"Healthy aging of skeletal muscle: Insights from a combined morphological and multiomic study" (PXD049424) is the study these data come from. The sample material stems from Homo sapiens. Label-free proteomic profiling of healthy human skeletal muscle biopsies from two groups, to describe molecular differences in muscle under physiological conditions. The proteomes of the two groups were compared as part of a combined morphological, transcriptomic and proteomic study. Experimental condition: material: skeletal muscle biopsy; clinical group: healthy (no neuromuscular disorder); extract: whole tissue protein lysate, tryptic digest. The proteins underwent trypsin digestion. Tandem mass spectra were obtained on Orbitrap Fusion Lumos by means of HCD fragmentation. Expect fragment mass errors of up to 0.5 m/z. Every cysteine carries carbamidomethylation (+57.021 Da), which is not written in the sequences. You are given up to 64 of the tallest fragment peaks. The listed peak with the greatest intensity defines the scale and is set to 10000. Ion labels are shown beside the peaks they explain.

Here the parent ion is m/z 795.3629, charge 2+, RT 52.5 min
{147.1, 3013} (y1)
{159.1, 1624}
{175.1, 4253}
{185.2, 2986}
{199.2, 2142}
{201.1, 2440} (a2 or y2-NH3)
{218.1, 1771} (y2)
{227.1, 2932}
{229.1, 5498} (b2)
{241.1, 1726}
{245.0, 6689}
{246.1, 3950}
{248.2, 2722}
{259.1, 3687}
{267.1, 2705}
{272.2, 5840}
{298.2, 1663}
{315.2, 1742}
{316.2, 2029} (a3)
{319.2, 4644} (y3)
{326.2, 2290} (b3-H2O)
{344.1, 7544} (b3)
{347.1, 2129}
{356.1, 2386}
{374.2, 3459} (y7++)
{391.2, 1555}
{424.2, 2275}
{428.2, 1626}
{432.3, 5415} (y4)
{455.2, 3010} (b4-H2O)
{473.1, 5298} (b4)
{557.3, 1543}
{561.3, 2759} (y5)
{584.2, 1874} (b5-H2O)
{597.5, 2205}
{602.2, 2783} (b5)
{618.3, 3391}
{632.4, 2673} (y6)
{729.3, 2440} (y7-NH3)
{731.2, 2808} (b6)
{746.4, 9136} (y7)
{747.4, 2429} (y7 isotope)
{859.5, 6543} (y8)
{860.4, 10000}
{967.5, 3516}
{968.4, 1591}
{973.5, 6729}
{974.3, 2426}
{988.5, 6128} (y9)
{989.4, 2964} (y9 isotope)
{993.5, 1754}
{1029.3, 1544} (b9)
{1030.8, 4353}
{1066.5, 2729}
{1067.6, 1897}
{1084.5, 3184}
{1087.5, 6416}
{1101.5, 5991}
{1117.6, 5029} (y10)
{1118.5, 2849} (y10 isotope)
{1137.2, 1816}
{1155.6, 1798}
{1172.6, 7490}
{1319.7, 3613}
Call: (fo)-AEDEEEINAELTAK, probable
Elemental formula: C65H104N16O30
Mass error: +0.5 ppm
Intensity explained: 44%
Bonds covered: 12 of 13
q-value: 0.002
Observed mass: 1588.711 Da